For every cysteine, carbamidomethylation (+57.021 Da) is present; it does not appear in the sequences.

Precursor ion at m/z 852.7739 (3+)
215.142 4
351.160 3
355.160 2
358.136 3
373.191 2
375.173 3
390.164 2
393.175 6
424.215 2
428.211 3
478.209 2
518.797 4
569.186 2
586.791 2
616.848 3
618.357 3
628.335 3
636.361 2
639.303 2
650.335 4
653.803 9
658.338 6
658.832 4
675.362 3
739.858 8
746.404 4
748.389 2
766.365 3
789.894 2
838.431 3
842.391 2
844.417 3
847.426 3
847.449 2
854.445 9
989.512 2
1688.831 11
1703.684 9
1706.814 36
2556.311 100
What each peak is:
653.803 → y12^2
518.797 → b10^2
616.848 → b12-18^2
2556.311 → parent
Interpretation: QLRPVSIANGTIPHEVYSEFGGGK
Reliability: 60%
Close rivals: other 40%
Measured neutral mass: 2555.300 Da

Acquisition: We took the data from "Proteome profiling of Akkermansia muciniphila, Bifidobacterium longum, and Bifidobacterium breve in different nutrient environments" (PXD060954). The sample derives from Akkermansia muciniphila ATCC BAA-835. Sample conditions: strain: ATCC BAA-835; treatment: monoculture; medium: BHI base medium; material: cell pellet; time: 24 h. The protease used was trypsin. Acquisition instrument: timsTOF Pro.